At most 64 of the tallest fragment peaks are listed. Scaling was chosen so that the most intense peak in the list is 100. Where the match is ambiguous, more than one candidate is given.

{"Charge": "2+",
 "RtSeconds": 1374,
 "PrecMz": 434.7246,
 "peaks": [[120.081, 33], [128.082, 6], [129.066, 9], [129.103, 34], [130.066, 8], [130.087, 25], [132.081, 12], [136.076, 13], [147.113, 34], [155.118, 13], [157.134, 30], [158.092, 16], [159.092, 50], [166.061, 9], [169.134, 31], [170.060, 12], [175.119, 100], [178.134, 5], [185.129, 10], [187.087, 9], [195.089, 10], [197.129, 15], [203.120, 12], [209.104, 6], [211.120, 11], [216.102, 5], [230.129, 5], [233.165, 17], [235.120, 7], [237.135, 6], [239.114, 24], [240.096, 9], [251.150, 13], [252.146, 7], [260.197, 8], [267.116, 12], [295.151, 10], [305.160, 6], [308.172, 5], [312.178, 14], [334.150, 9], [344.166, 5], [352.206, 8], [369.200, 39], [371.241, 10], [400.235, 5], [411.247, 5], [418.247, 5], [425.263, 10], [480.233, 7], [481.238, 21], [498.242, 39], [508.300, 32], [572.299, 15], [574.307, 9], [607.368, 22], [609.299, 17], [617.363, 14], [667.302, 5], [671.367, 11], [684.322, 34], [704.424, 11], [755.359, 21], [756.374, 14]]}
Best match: LAWEGHR (confidence 99%)
Mods: none
Elemental formula: C39H57N13O10
Calculated monoisotopic mass: 867.4351 Da
Precursor mass error: -0.6 ppm
Explained intensity: 37%
Backbone bonds with an ion: 6 of 6
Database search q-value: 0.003
Protein: Agmatinase (speB, B4F1A3)
Position in protein: 68-74
Residues the ladder does not order: none
Interpreted peaks:
ion	m/z
y1	175.119
y2	312.178
y3	369.200
y4	498.242
y5	684.322
y6	755.359
b2	185.129
y1-17	158.092
y2-17	295.151
y4-18	480.233
y5-17	667.302
y5-17^2	334.150
a2	157.134
W immonium	159.092

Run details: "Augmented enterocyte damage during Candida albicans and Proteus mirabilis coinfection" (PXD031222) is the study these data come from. Species in the dataset: Candida albicans and Proteus mirabilis HI4320. Conditions of this sample: strain: HI4320; medium: KBM cell culture medium; treatment: none (unconditioned medium); time: 5 h. The proteins underwent trypsin digestion. Source instrument: Q Exactive HF.